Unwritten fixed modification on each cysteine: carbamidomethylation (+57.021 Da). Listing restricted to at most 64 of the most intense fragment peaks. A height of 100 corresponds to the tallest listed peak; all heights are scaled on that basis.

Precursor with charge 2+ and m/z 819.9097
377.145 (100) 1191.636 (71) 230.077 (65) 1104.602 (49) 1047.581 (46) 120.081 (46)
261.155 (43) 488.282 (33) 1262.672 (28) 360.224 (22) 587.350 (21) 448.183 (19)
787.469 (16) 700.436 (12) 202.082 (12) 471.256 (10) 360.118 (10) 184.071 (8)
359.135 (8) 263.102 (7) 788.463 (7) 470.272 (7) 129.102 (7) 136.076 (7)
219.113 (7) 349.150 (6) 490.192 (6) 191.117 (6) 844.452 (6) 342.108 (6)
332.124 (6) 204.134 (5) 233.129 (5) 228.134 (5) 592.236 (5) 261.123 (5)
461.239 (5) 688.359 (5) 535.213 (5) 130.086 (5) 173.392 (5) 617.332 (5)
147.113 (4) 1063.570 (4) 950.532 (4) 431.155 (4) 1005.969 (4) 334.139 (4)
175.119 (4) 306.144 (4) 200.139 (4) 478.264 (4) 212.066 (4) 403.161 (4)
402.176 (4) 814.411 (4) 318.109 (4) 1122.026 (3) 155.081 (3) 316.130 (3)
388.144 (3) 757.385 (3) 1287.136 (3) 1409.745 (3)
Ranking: {"NDFASGPYSLVQVGGK": "99%"}
Modified residues: none
Formula: C73H111N19O24
Theoretical neutral mass: 1637.8049 Da
Share of listed intensity explained: 87%
Bonds covered: 14 of 15
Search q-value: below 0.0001
Residues the ladder does not order: N1-D2
Assignments:
- 377.145: b3+
- 1191.636: y12+
- 230.077: b2+
- 1104.602: y11+
- 1047.581: y10+
- 120.081: Imm-F
- 261.155: y3+
- 488.282: y5+
- 1262.672: y13+
- 360.224: y4+
- 587.350: y6+
- 448.183: b4+
- 787.469: y8+
- 700.436: y7+
- 202.082: a2+
- 471.256: y5-NH3+
- 360.118: b3-NH3+
- 359.135: b3-H2O+
- 263.102: internal DF
- 129.102: y1-H2O+
- 136.076: Imm-Y
- 219.113: internal FA
- 349.150: a3+
- 191.117: internal FA-CO
- 204.134: y2+
- 233.129: internal PY-CO
- 228.134: internal VQ
- 592.236: b6+
- 261.123: internal PY
- 461.239: internal PYSL
- 535.213: b5+
- 130.086: y1-NH3+
- 147.113: y1+
- 950.532: y9+
- 431.155: b4-NH3+
- 334.139: internal DFA
- 306.144: internal FAS
- 200.139: internal VQ-CO
- 212.066: b2-H2O+
- 155.081: internal GP
- 1409.745: y14+

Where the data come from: Recorded for this sample: organism: human gut microbiota; material: fecal microbes (stool). The enzyme used for digestion was trypsin. Instrument: Orbitrap Fusion (fragmentation by HCD).